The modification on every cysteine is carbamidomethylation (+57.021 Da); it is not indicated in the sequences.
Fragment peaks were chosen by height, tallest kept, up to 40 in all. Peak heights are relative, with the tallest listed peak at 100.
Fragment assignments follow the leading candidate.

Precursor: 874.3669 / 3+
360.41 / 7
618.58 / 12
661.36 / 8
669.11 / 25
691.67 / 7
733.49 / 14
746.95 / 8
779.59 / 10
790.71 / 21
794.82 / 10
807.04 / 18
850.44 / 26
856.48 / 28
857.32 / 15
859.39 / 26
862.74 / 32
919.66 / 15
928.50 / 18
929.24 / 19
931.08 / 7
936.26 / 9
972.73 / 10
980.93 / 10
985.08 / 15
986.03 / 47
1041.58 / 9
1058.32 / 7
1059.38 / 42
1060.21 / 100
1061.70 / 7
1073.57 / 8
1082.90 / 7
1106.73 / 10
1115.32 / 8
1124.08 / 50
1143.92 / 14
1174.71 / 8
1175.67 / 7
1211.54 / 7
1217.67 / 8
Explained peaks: {"y12++": 618.58, "y7": 661.36, "y13++": 669.11, "y14++": 733.49, "y15++ or y8": 790.71, "y9-H2O": 859.39, "y17++": 928.50, "b17++": 980.93, "y18++": 986.03, "b9": 1041.58, "y19++": 1059.38, "b19++": 1060.21, "y20++": 1124.08, "b21-H2O++": 1143.92, "y21++": 1174.71}
Best candidate: EGSTEFDW[Dioxidation]GDETSRDSEASSVAAR
Chance of being right: 0.80
Precursor neutral mass: 2620.079 Da

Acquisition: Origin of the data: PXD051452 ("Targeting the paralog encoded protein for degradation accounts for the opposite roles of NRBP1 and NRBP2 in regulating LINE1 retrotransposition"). Sample species: Homo sapiens. Sample conditions: strain: MCF-7; material: cells; extract: immunoprecipitate, in-gel trypsin digest. Digestion of the proteins employed trypsin. Low-resolution MS/MS; allow 0.5 m/z on fragment masses.